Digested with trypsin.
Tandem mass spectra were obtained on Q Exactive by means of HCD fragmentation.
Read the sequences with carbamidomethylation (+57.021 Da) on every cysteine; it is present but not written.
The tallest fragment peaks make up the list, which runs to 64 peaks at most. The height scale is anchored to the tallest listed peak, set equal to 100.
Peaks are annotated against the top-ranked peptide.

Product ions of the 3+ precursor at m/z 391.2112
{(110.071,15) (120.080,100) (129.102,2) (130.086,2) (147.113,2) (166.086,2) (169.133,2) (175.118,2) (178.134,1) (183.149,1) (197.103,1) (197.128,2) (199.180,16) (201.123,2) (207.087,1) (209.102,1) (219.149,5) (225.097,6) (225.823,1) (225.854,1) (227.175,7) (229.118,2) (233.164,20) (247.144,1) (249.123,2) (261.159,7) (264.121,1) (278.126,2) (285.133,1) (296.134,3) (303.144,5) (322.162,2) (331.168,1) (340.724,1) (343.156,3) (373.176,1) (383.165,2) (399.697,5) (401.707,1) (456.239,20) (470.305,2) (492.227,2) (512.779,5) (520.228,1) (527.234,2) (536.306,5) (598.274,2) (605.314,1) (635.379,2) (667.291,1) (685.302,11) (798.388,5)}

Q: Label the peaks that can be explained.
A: {"y1": 166.086, "y2": 303.144, "y4": 527.234, "y4²⁺": 264.121, "y5": 598.274, "y6": 685.302, "y6²⁺": 343.156, "y7": 798.388, "y7²⁺": 399.697, "y8²⁺": 456.239, "y9²⁺": 512.779, "b2": 261.159, "y2-H2O": 285.133, "y6-H2O": 667.291, "a2": 233.164, "int HS-CO": 197.103, "int LL-CO": 199.180, "int LS": 201.123, "int HS-H2O": 207.087, "int AH": 209.102, "int HS": 225.097, "int LL": 227.175, "int SAH-H2O": 278.126, "int SAH": 296.134, "int SAHS": 383.165, "H immonium": 110.071, "F immonium": 120.080}

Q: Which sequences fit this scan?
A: FLLLSAHSHF
Conf.: secure
Could also be: none in contention

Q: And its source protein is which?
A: AT-rich interactive domain-containing protein 2 (ARID2, Q68CP9), residues 315 to 324.

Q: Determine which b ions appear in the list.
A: b2.